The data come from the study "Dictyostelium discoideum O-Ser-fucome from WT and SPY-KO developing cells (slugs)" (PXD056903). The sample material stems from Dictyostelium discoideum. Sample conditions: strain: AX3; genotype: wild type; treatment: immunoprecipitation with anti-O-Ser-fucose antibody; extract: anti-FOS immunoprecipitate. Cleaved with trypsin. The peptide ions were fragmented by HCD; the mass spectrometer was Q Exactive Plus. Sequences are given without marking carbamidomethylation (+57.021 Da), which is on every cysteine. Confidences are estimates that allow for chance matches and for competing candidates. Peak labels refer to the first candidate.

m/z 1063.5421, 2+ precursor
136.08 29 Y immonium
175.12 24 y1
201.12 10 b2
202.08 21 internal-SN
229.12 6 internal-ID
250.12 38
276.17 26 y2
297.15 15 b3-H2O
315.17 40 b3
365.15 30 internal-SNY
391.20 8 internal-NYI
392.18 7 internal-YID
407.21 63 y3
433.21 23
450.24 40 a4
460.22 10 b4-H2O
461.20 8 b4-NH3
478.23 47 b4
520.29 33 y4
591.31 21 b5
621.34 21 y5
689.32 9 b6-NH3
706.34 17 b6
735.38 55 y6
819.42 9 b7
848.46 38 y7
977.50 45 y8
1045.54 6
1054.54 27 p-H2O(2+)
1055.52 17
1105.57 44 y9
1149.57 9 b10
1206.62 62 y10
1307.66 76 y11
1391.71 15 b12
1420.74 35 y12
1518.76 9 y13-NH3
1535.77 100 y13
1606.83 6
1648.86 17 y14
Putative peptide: LSNYIDLTTQEINTLMTR
Certainty: 0.99
Competing matches: none close
Modifications: none; Elemental formula: C91H152N24O32S; Calculated monoisotopic mass: 2125.0725 Da; Precursor error: -1.4 ppm; Bonds covered: 16 of 17; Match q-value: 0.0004; Protein's organism: Dictyostelium discoideum